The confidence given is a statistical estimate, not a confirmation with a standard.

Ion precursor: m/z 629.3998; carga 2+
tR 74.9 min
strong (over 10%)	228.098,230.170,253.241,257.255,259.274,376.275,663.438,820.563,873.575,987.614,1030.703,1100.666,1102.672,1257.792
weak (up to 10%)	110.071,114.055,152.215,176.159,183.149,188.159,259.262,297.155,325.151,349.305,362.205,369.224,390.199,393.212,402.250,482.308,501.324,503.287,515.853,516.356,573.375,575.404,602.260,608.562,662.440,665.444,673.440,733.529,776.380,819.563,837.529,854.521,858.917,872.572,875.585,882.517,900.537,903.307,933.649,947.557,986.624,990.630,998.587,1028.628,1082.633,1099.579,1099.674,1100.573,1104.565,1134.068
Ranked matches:
  [Acetyl]-ANPISK[TMT6plex]K[TMT6plex] (very strong)
Molecular formula: C51[13C]8H102N12[15N]2O15 | Monoisotopic mass: 1256.7858 Da | Share of listed intensity explained: 24% | Backbone bonds with an ion: 6 of 6 | Protein: 40S ribosomal protein S3 (MGAL_10B073729, A0A8B6DCE2) | Species: Mytilus galloprovincialis | Stretches of unproven order: none
Explained peaks: 376.275 y1; 733.529 y2; 820.563 y3; 933.649 y4; 1030.703 y5; 515.853 y5 2+; 114.055 b1; 228.098 b2; 325.151 b3; 882.517 b6; 297.155 a3; 1257.792 prec; 230.170 intact tag

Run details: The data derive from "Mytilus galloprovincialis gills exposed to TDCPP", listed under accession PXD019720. The analysed material came from Mytilus galloprovincialis. Sample conditions: run type: fraction series; material: gills; mixed conditions: control, solvent control (acetone) and TDCPP 10 µg/L at 7 and 28 days; extract: high pH reversed-phase peptide fraction; fraction: fraction 6. Digestion was done with trypsin. The mass spectrometer used for acquisition was LTQ Orbitrap Elite.